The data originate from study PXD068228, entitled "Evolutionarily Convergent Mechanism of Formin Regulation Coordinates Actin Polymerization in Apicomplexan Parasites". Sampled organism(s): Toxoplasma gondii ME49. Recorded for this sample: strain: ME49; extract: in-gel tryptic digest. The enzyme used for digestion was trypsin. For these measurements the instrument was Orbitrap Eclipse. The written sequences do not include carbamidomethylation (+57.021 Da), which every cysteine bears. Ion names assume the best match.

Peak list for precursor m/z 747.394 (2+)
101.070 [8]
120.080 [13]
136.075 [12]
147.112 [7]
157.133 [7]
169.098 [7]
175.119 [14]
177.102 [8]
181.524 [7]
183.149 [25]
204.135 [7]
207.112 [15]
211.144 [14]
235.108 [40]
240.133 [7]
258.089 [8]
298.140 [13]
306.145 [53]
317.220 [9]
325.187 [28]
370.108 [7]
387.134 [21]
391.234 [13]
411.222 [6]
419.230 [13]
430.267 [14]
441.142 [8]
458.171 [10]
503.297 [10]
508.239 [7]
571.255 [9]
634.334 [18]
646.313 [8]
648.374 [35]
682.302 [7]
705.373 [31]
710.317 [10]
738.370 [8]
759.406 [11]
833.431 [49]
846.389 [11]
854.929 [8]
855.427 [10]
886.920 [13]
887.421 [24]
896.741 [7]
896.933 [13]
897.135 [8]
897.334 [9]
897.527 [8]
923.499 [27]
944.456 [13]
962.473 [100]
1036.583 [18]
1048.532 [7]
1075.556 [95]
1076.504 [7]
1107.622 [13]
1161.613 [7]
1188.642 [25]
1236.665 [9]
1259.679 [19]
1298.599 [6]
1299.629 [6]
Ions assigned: 101.07 = immonium Q, 136.08 = immonium Y, 175.12 = y1, 207.11 = a2, 235.11 = b2, 306.15 = b3, 391.23 = a4, 419.23 = b4, 503.30 = y4, 634.33 = y5, 705.37 = y6, 833.43 = y7, 944.46 = y8-H2O, 962.47 = y8, 1075.56 = y9, 1188.64 = y10, 1259.68 = y11
ID: YAALLEQAMQTVR
Assignment confidence: 99%
Elemental formula: C65H108N18O20S; Monoisotopic mass: 1492.7708 Da; Intensity explained: 50%; Bond coverage: 9 of 12; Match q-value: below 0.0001; From protein: Transmembrane protein (TGME49_314260, A0A125YJB2); Position in protein: 112-124
Further peaks fit a co-eluting peptide: CPEALFQPSFLGK (2+), giving 147.11 = y1, 204.14 = y2, 258.09 = b2, 317.22 = y3, 387.13 = b3, 458.17 = b4, 571.26 = b5, 648.37 = y6, 923.50 = y8, 1036.58 = y9, 1107.62 = y10, 1236.67 = y11